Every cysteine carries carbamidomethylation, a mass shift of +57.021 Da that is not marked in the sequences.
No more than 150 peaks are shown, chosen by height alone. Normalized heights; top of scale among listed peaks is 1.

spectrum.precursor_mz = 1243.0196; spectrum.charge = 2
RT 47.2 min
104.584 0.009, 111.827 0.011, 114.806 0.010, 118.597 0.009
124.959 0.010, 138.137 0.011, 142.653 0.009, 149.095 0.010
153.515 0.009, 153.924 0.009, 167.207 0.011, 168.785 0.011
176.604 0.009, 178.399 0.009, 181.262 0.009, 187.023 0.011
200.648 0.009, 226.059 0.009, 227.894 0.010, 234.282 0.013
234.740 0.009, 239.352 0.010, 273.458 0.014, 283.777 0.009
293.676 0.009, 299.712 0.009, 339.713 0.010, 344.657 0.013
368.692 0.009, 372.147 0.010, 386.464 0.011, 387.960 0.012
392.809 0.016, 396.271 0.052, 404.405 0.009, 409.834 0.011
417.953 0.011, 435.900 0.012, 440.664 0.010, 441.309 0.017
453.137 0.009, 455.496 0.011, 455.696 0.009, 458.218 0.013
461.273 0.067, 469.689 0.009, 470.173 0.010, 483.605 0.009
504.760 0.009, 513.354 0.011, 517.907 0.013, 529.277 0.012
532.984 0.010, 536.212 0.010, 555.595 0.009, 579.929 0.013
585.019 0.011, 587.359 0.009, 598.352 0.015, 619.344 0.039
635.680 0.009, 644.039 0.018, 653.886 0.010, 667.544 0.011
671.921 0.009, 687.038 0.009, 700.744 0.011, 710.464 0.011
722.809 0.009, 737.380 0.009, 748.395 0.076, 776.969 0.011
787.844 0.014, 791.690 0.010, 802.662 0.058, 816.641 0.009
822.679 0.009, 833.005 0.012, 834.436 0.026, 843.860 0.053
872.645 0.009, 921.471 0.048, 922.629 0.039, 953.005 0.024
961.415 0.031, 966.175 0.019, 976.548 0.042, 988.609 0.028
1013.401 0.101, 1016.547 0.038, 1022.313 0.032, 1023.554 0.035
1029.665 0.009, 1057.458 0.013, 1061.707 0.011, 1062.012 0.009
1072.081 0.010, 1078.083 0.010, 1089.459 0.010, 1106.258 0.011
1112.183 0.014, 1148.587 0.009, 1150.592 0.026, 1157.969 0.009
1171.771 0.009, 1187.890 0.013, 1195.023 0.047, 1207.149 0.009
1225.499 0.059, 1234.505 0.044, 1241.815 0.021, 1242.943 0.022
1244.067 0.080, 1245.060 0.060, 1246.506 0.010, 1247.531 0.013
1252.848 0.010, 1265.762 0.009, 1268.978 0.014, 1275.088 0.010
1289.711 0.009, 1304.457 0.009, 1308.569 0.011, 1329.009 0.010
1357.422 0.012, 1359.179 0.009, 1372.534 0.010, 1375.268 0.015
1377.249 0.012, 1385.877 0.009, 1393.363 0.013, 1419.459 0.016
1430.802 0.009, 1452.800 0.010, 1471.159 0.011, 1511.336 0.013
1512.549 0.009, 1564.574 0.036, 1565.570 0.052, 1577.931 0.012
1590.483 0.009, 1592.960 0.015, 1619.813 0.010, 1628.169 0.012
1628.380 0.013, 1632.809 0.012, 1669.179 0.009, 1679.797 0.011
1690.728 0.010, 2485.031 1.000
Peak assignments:
- 461.273: y4
- 619.344: y6 +SA
- 834.436: y8 +SQ
- 921.471: y9 +S
- 1157.969: y20++
- 1564.574: b13
- 787.844: y14-H2O++
- 1234.505: p-NH3++
- 2485.031: p
- 1565.570: b13 iso1
Top candidate: GLFSDEEDS[Phospho]EDLFSSQSASNLK
Estimated probability: 50%
Other candidates: GLFS[Phospho]DEEDSEDLFSSQSASNLK (5%); anything else (45%)
Observed mass: 2484.025 Da

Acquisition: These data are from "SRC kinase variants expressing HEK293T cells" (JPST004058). Taxon: Homo sapiens. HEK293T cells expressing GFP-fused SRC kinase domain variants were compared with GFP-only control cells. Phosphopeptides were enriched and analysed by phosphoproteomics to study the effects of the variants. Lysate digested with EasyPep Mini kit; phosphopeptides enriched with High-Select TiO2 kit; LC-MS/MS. The protease used was trypsin.